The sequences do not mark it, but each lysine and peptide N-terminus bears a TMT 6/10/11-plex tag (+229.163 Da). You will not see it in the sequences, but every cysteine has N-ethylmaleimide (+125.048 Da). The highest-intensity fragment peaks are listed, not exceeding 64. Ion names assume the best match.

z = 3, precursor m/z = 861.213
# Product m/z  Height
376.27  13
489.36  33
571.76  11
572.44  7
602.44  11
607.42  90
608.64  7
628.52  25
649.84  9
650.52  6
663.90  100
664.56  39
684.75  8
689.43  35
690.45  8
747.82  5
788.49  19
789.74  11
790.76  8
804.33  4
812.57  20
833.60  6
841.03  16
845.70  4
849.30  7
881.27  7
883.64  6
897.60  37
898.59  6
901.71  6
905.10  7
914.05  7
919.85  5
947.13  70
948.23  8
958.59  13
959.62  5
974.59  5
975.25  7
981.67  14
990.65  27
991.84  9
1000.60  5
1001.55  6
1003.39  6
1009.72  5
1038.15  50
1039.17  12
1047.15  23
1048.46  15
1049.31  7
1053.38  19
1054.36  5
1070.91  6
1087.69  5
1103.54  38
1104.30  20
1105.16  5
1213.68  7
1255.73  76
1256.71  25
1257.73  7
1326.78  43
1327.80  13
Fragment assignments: 663.90 = b8++, 607.42 = b7++, 1255.73 = y10, 947.13 = b14++, 1038.15 = b16-H2O++, 1326.78 = b8, 1103.54 = b17++, 897.60 = b13++, 689.43 = y4, 489.36 = y2, 990.65 = b15++, 628.52 = y10++, 1256.71 = y10 isotope, 1047.15 = b16++, 812.57 = b11++ or b3-NH3, 788.49 = y5, 841.03 = b12++, 981.67 = b15-H2O++, 958.59 = y7, 1327.80 = b8 isotope, 376.27 = y1, 571.76 = b6++, 602.44 = y3, 684.75 = y11++, 690.45 = y4 isotope, 1213.68 = b7, 901.71 = y6, 883.64 = y6-H2O, 1087.69 = y8, 959.62 = y7 isotope
Peptide call: KIEIAEAIPAEGLVSILK (prob. 99%)
Modified residues: only the fixed ones
Molecular formula: C111[13C]12H212N23[15N]3O32
Calculated mass: 2580.6075 Da
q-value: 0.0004
Taxon: Mus musculus
Precursor neutral mass: 2580.617 Da
Residues the ladder does not order: K1-E6, P9-A10

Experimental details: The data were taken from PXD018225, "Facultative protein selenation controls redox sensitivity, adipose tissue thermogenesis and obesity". organism=Mus musculus. For digestion, trypsin was used. The fragmentation method was CID, and the measurements were made on LTQ Orbitrap Velos. Fragments were measured at unit resolution, so match them within 0.5 m/z.